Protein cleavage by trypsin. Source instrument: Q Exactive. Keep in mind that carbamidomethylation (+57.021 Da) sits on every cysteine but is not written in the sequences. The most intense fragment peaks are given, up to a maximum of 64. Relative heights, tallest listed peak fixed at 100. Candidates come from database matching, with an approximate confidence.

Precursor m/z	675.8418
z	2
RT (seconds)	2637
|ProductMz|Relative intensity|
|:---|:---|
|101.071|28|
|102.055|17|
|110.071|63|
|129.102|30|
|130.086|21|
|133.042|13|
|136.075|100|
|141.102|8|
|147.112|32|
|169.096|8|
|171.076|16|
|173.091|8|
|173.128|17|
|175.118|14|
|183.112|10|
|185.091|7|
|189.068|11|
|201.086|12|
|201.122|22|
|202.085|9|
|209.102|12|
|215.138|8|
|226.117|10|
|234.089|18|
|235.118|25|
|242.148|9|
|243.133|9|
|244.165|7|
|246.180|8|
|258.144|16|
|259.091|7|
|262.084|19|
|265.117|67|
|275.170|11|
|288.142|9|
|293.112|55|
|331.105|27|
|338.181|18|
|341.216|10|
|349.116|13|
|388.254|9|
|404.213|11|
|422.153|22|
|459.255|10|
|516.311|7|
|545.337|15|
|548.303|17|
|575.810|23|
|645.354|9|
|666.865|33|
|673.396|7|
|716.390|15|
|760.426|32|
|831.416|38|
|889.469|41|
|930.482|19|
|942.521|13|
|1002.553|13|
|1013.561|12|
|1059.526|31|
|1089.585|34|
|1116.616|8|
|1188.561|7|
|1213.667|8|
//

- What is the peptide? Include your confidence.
  CTSLESQGLVTR - very likely, 90%

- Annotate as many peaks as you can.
  Q immonium (101.07) | E immonium (102.06) | a1 (133.04) | y1 (175.12) | a2 (234.09) | b2 (262.08) | b3-H2O (331.11) | b3 (349.12) | y5 (545.34) | y6 (673.40) | y7 (760.43) | y8 (889.47) | y9 (1002.55) | y10 (1089.59)
Likely also present: YEEVDAEQLQK (2+, m/z 676.32): y1 (147.11) | y2 (275.17) | b2 (293.11) | y3 (388.25) | b3 (422.15) | y4 (516.31) | y5 (645.35) | y6 (716.39) | y7 (831.42) | y8 (930.48) | y9 (1059.53) | y10 (1188.56)